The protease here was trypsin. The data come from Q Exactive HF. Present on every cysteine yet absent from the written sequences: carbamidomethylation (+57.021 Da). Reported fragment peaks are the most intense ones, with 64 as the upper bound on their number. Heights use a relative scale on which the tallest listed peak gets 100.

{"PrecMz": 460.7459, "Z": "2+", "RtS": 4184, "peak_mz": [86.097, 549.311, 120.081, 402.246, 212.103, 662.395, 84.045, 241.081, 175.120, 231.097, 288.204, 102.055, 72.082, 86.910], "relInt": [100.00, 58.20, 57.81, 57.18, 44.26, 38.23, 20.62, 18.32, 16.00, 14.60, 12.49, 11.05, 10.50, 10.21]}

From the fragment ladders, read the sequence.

At charge 2+, a precursor m/z of 460.7459 gives a neutral mass of 919.477 Da.

Series: y; read from: C-terminus; start: water plus a proton (19.018):
y1 175.120: +156.102 = R
y2 288.204: +113.084 = L/I
y3 402.246: +114.042 = N
y4 549.311: +147.065 = F
y5 662.395: +113.084 = L/I
Between the last y ion and the whole peptide (MH+): 258.09 = a gap consistent with E + E

Combined: <258.09>LFNLR. These steps give only the mass of each gap. Each L may be isoleucine.

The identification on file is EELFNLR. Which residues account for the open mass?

258.09: EE, 258.085 by calculation
Calculated mass 919.476 Da; observed 919.477 Da.

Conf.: 0.99
Annotation:
84.045 → imm. E-H2O
86.097 → imm. L/I
102.055 → a1
120.081 → imm. F
175.120 → y1
231.097 → a2
241.081 → b2-H2O
288.204 → y2
402.246 → y3
549.311 → y4
662.395 → y5